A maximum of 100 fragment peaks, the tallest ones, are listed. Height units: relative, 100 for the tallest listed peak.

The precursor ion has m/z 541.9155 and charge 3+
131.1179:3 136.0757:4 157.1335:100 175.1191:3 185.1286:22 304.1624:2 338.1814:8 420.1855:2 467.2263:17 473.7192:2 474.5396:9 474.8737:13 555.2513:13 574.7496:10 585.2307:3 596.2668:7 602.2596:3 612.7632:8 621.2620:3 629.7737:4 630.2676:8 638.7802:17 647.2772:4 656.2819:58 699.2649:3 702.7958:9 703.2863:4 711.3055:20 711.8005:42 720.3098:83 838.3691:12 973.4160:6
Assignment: ALQSDRDGGQEERY
Est. probability: 0.99
Chemical formula: C65H102N22O27 | Calculated mass: 1622.7285 Da | Backbone bonds with an ion: 8 of 13 | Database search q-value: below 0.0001 | Organism: Caulobacter vibrioides | Measured neutral mass: 1622.725 Da | Order not fixed by the main ion series: A1-L2, R6-D7, G8-Q10, R13-Y14
Identified fragments: {"y2": 338.1814, "y3": 467.2263, "y4": 596.2668, "y7": 838.3691, "y9^2": 555.2513, "y10^2": 612.7632, "y11^2": 656.2819, "y12^2": 720.3098, "b2": 185.1286, "y11-18^2": 647.2772, "y12-18^2": 711.3055, "y12-17^2": 711.8005, "a2": 157.1335, "immonium Y": 136.0757}

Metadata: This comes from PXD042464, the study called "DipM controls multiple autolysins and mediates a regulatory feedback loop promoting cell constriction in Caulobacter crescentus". The sample was sourced from Caulobacter vibrioides. Conditions of this sample: strain: NA1000 derivative; material: cells; extract: anti-FLAG co-immunoprecipitation after formaldehyde crosslinking. enzyme=trypsin. Peptides were fragmented with HCD and the spectra were recorded on Q Exactive Plus.